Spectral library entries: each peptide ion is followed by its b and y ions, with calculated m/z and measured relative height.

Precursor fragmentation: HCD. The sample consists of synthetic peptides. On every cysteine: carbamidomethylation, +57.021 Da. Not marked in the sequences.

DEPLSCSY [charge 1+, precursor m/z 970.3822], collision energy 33
182.081;0.05 y1
245.077;0.40 b2
269.113;0.20 y2
342.130;0.54 b3
429.144;0.31 y3
455.214;0.15 b4
516.176;0.18 y4
542.246;0.15 b5
629.260;0.04 y5
702.276;0.02 b6
726.313;1.00 y6
855.355;0.02 y7

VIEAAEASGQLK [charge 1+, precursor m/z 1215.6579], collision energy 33
147.113;0.08 y1
213.160;0.40 b2
260.197;0.29 y2
342.202;0.43 b3
388.255;0.16 y3
413.239;0.47 b4
445.277;0.77 y4
484.277;0.48 b5
532.309;1.00 y5
603.346;0.93 y6
613.319;0.50 b6
684.356;0.34 b7
732.389;0.40 y7
771.388;0.12 b8
803.426;0.28 y8
828.410;0.07 b9
874.463;0.27 y9
956.468;0.07 b10
1003.505;0.20 y10
1069.552;0.08 b11
1116.589;0.05 y11

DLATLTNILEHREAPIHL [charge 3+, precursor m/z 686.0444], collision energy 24
229.118;0.60 b2
269.161;0.10 y2
300.155;0.30 b3
401.203;0.20 b4
551.294;0.10 y9(2+)
607.836;0.10 y10(2+)
721.399;0.30 y12(2+)
771.923;0.90 y13(2+)
828.465;0.60 y14(2+)
878.989;1.00 y15(2+)
894.486;0.30 b16(2+)
914.507;1.00 y16(2+)

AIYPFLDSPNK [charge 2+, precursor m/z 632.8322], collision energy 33
147.113;0.06 y1
185.128;0.56 b2
261.156;0.08 y2
348.192;0.06 b3
358.208;0.54 y3
445.245;0.51 b4
459.240;0.89 y8(2+)
540.772;0.25 y9(2+)
560.267;0.40 y5
673.352;0.39 y6
820.420;0.42 y7
917.473;1.00 y8
1080.536;0.22 y9

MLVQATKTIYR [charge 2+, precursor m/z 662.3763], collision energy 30
175.119;0.17 y1
245.132;0.97 b2
338.182;0.07 y2
344.200;0.22 b3
426.751;0.03 y7(2+)
451.266;0.04 y3
472.259;0.07 b4
490.780;0.43 y8(2+)
540.314;1.00 y9(2+)
552.314;0.24 y4
596.856;0.33 y10(2+)
680.409;0.17 y5
781.457;0.57 y6
852.494;0.85 y7
980.552;0.90 y8
1079.621;0.58 y9
1192.705;0.03 y10

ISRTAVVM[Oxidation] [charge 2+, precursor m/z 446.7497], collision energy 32
166.053;1.00 y1
201.123;0.13 b2
265.122;0.26 y2
265.158;0.02 b5(2+)
357.224;0.04 b3
458.272;0.02 b4
529.309;0.21 b5
628.378;0.79 b6
692.376;0.02 y6
727.446;0.37 b7
779.408;0.07 y7

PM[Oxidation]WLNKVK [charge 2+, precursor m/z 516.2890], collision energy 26
147.113;0.41 y1
245.095;0.70 b2
246.181;0.18 y2
374.276;0.07 y3
394.245;0.03 y6(2+)
431.175;0.11 b3
443.236;0.23 b7(2+)
467.763;0.23 y7(2+)
488.319;0.14 y4
544.259;0.09 b4
601.403;0.18 y5
658.302;0.10 b5
786.397;0.28 b6
787.482;1.00 y6
885.465;0.32 b7
934.518;0.21 y7

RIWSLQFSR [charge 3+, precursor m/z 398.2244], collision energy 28
175.119;0.14 y1
205.113;0.02 y3(2+)
228.640;0.01 b3(2+)
262.151;0.18 y2
269.143;0.02 y4(2+)
270.192;0.07 b2
409.219;0.83 y3
456.272;0.08 b3
537.278;0.87 y4
543.304;1.00 b4
650.362;0.07 y5
656.388;0.36 b5
737.394;0.02 y6
784.446;0.06 b6

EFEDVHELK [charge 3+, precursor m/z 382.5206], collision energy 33
147.113;1.00 y1
260.197;0.55 y2
263.653;0.76 y4(2+)
277.118;0.08 b2
313.187;0.45 y5(2+)
370.701;0.30 y6(2+)
389.239;0.35 y3
508.756;0.02 y8(2+)
526.298;0.85 y4
625.367;0.17 y5
740.394;0.15 y6
869.436;0.05 y7

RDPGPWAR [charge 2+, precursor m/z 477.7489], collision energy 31
175.119;0.26 y1
246.156;0.02 y2
262.135;0.03 b5(2+)
272.135;0.70 b2
342.185;0.04 y6(2+)
355.174;0.03 b6(2+)
390.693;0.02 b7(2+)
426.210;0.11 b4
529.288;0.03 y4
586.310;0.03 y5
683.362;1.00 y6
709.342;0.11 b6
780.379;0.13 b7
798.389;0.07 y7

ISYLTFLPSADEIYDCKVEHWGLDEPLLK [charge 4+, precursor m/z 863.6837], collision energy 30
147.113;0.10 y1
201.123;0.18 b2
260.197;0.08 y2
364.187;0.27 b3
470.334;0.33 y4
477.271;0.06 b4
578.318;0.02 b5
599.376;0.22 y5
604.327;0.08 y10(2+)
714.403;0.06 y6
725.387;0.06 b6
810.726;0.02 y20(3+)
827.487;0.02 y7
839.737;0.02 y21(3+)
862.445;0.14 y14(2+)
872.088;1.00 y22(3+)
884.509;0.20 y8
909.783;0.16 y23(3+)
919.959;0.10 y15(2+)
1001.491;0.33 y16(2+)
1058.033;0.16 y17(2+)
1058.519;0.12 b18(2+)
1070.588;0.16 y9
1122.554;0.14 y18(2+)
1180.067;0.12 y19(2+)
1207.647;0.08 y10
1208.620;0.08 b11
1215.586;0.08 y20(2+)
1259.102;0.10 y21(2+)
1307.628;0.75 y22(2+)
1336.690;0.04 y11
1364.170;0.10 y23(2+)

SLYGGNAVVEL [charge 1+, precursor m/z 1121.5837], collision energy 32
201.123;0.17 b2
261.145;0.04 y2
360.213;0.04 y3
364.187;0.11 b3
421.208;0.05 b4
478.230;0.08 b5
592.273;0.14 b6
663.310;1.00 b7
762.378;0.23 b8
861.446;0.04 b9